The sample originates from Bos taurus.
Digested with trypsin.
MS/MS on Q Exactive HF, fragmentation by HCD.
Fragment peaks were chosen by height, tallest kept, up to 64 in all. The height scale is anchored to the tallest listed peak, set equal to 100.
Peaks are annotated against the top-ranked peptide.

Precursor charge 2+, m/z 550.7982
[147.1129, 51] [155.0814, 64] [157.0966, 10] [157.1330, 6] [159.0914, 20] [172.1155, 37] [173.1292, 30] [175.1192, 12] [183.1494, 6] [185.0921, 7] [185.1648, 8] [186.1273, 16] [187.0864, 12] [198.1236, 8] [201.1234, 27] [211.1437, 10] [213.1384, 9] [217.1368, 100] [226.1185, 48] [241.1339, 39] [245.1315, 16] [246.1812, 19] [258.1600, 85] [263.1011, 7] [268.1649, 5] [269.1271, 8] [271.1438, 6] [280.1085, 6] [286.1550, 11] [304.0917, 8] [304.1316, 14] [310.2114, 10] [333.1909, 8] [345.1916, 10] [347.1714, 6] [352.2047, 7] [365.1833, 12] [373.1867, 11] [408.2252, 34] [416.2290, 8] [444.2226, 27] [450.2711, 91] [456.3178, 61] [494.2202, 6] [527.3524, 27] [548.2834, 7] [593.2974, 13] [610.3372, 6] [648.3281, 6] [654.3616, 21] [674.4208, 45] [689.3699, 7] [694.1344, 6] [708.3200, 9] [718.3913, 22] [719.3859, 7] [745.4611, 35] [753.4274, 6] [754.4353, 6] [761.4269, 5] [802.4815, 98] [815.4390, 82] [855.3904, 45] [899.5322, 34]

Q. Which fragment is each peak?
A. {"147.1129": "y1 +K", "333.1909": "y2 +W", "548.2834": "y4 +SQ", "718.3913": "y6 +GL", "815.4390": "y7 +P", "408.2252": "y7++", "286.1550": "b2 +WV", "444.2226": "y3-NH3", "258.1600": "a2", "268.1649": "internal PGL", "159.0914": "immonium W"}

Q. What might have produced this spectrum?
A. WVPGLSQWK (0.99)
Another precursor seems to contribute: ISPGAFAPLVK (2+), giving b2 201.1234, y2 246.1812, y4 456.3178, y5 527.3524, y6 674.4208, y7 745.4611, y8 802.4815, y9 899.5322